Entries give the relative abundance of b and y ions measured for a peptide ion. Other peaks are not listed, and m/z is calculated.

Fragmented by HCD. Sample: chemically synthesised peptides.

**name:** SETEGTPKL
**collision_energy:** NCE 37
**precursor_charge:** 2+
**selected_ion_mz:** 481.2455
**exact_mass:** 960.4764
Ion m/z | Rel. Int. | annotation
--- | --- | ---
132.10 | 11 | y1
217.08 | 56 | b2
260.20 | 25 | y2
318.13 | 5 | b3
357.25 | 100 | y3
458.30 | 5 | y4
515.32 | 12 | y5
644.36 | 12 | y6
745.41 | 25 | y7

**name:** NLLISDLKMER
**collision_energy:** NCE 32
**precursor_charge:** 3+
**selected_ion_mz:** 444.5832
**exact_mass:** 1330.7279
Ion m/z | Rel. Int. | annotation
--- | --- | ---
175.12 | 24 | y1
228.13 | 19 | b2
282.15 | 10 | y4++
304.16 | 7 | y2
338.69 | 40 | y5++
341.22 | 11 | b3
396.21 | 12 | y6++
435.20 | 56 | y3
439.72 | 77 | y7++
496.27 | 60 | y8++
552.81 | 23 | y9++
563.30 | 36 | y4
609.35 | 1 | y10++
676.38 | 35 | y5
791.41 | 22 | y6
878.44 | 100 | y7
991.52 | 10 | y8

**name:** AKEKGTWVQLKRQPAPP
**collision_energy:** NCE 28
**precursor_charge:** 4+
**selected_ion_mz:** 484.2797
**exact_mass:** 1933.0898
Ion m/z | Rel. Int. | annotation
--- | --- | ---
200.14 | 36 | b2
329.18 | 18 | b3
397.24 | 18 | y7++
401.22 | 45 | b7++
450.75 | 55 | b8++
453.78 | 27 | y8++
457.28 | 45 | b4
493.28 | 18 | y13+++
514.30 | 18 | b5
514.78 | 73 | b9++
517.81 | 82 | y9++
567.34 | 64 | y10++
571.32 | 55 | b10++
578.99 | 36 | y15+++
615.35 | 18 | b6
621.69 | 18 | y16+++
635.37 | 100 | b11++
665.37 | 55 | y6
739.42 | 18 | y13++
793.47 | 18 | y7
801.43 | 55 | b7
900.49 | 27 | b8
1028.55 | 18 | b9
1141.64 | 27 | b10

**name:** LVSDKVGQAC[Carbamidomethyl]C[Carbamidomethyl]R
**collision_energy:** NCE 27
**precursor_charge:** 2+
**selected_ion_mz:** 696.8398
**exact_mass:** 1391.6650
Ion m/z | Rel. Int. | annotation
--- | --- | ---
213.16 | 20 | b2
415.22 | 7 | b4
489.73 | 27 | y8++
495.18 | 7 | y3
543.31 | 13 | b5
547.25 | 13 | y9++
566.22 | 13 | y4
590.76 | 80 | y10++
640.30 | 20 | y11++
642.38 | 33 | b6
694.28 | 7 | y5
751.30 | 100 | y6
850.37 | 53 | y7
978.46 | 13 | y8
1180.52 | 27 | y10

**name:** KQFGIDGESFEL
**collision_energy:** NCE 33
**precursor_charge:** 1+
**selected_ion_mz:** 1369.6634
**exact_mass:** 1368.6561
Ion m/z | Rel. Int. | annotation
--- | --- | ---
257.16 | 18 | b2
261.14 | 4 | y2
404.23 | 27 | b3
408.21 | 5 | y3
461.25 | 13 | b4
495.24 | 2 | y4
574.33 | 64 | b5
681.31 | 3 | y6
689.36 | 100 | b6
746.38 | 11 | b7
796.34 | 5 | y7
875.43 | 47 | b8
909.42 | 3 | y8
962.46 | 21 | b9
966.44 | 4 | y9
1109.53 | 23 | b10
1113.51 | 12 | y10
1238.57 | 25 | b11
1241.57 | 4 | y11

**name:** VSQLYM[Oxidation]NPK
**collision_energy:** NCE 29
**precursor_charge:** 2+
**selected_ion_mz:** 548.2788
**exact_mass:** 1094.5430
Ion m/z | Rel. Int. | annotation
--- | --- | ---
147.11 | 5 | y1
187.11 | 19 | b2
244.17 | 15 | y2
315.17 | 16 | b3
334.66 | 11 | y5++
358.21 | 18 | y3
391.20 | 2 | y6++
428.25 | 6 | b4
455.23 | 10 | y7++
498.74 | 14 | y8++
505.24 | 30 | y4
668.31 | 100 | y5
781.39 | 98 | y6
909.45 | 28 | y7
996.48 | 29 | y8

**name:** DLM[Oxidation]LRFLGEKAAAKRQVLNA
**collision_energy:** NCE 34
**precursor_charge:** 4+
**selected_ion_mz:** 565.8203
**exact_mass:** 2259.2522
Ion m/z | Rel. Int. | annotation
--- | --- | ---
204.10 | 60 | y2
229.12 | 57 | b2
317.18 | 7 | y3
323.17 | 13 | b5++
376.15 | 23 | b3
396.71 | 7 | b6++
521.31 | 17 | y10++
544.31 | 17 | y5
572.99 | 13 | b15+++
585.36 | 17 | y11++
591.35 | 10 | y16+++
615.68 | 10 | b16+++
629.04 | 27 | y17+++
645.34 | 23 | b5
645.85 | 17 | b11++
648.70 | 83 | b17+++
649.88 | 3 | y12++
678.05 | 67 | y18+++
678.39 | 100 | y13++
681.37 | 20 | b12++
686.39 | 70 | b18+++
700.41 | 7 | y6
715.75 | 7 | y19+++
724.41 | 30 | b19+++
734.93 | 7 | y14++
792.41 | 20 | b6
808.47 | 3 | y15++
828.51 | 7 | y7
858.98 | 3 | b15++
899.54 | 7 | y8
905.49 | 7 | b7
962.51 | 7 | b8
970.58 | 7 | y9
972.55 | 7 | b17++
1041.62 | 7 | y10
1091.56 | 13 | b9

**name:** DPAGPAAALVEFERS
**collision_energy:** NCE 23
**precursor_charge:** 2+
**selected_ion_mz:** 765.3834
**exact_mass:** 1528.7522
Ion m/z | Rel. Int. | annotation
--- | --- | ---
213.09 | 27 | b2
262.15 | 9 | y2
284.12 | 58 | b3
341.15 | 100 | b4
391.19 | 10 | y3
438.20 | 8 | b5
509.24 | 30 | b6
538.26 | 23 | y4
580.27 | 66 | b7
595.31 | 91 | y11++
623.82 | 58 | y12++
651.31 | 41 | b8
659.34 | 21 | y13++
667.30 | 51 | y5
707.87 | 44 | y14++
712.86 | 65 | b14++
764.39 | 31 | b9
766.37 | 54 | y6
863.46 | 28 | b10
879.46 | 46 | y7
950.49 | 76 | y8
992.50 | 10 | b11
1021.53 | 37 | y9
1092.57 | 8 | y10
1139.57 | 3 | b12
1189.62 | 93 | y11
1246.64 | 58 | y12
1317.68 | 14 | y13

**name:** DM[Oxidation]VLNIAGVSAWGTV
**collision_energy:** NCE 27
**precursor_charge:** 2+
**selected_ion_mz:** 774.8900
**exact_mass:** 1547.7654
Ion m/z | Rel. Int. | annotation
--- | --- | ---
118.09 | 23 | y1
219.13 | 45 | y2
263.07 | 87 | b2
276.16 | 27 | y3
362.14 | 100 | b3
462.23 | 50 | y4
475.22 | 28 | b4
589.27 | 40 | b5
620.30 | 40 | y6
702.35 | 100 | b6
773.39 | 39 | b7
776.39 | 10 | y8
830.41 | 19 | b8
847.43 | 16 | y9
929.48 | 66 | b9
1087.55 | 19 | b11

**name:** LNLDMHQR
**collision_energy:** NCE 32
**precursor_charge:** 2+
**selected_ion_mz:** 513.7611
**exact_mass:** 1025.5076
Ion m/z | Rel. Int. | annotation
--- | --- | ---
175.12 | 93 | y1
228.13 | 79 | b2
303.18 | 31 | y2
343.66 | 7 | y5++
400.20 | 28 | y6++
440.24 | 33 | y3
457.22 | 40 | y7++
571.28 | 71 | y4
686.30 | 100 | y5
799.39 | 85 | y6
913.43 | 49 | y7

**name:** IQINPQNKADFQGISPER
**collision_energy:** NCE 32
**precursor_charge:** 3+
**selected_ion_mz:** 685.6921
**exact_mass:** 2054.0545
Ion m/z | Rel. Int. | annotation
--- | --- | ---
175.12 | 16 | y1
242.15 | 100 | b2
244.63 | 1 | y4++
304.16 | 1 | y2
355.23 | 13 | b3
401.21 | 21 | y3
469.28 | 7 | b4
488.25 | 40 | y4
561.80 | 2 | b10++
601.33 | 9 | y5
624.32 | 4 | y11++
658.35 | 58 | y6
681.34 | 7 | y12++
727.87 | 1 | b13++
745.37 | 4 | y13++
786.41 | 17 | y7
793.90 | 85 | y14++
850.92 | 26 | y15++
907.46 | 21 | y16++
933.48 | 20 | y8
971.49 | 3 | y17++
1048.51 | 16 | y9
1119.54 | 20 | y10
1122.59 | 4 | b10
1247.64 | 7 | y11
1361.68 | 9 | y12
1586.79 | 1 | y14

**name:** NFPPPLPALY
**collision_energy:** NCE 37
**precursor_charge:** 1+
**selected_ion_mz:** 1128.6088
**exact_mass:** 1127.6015
Ion m/z | Rel. Int. | annotation
--- | --- | ---
182.08 | 3 | y1
262.12 | 12 | b2
295.17 | 23 | y2
359.17 | 33 | b3
366.20 | 3 | y3
456.22 | 4 | b4
463.26 | 52 | y4
576.34 | 4 | y5
673.39 | 8 | y6
770.44 | 100 | y7
867.50 | 25 | y8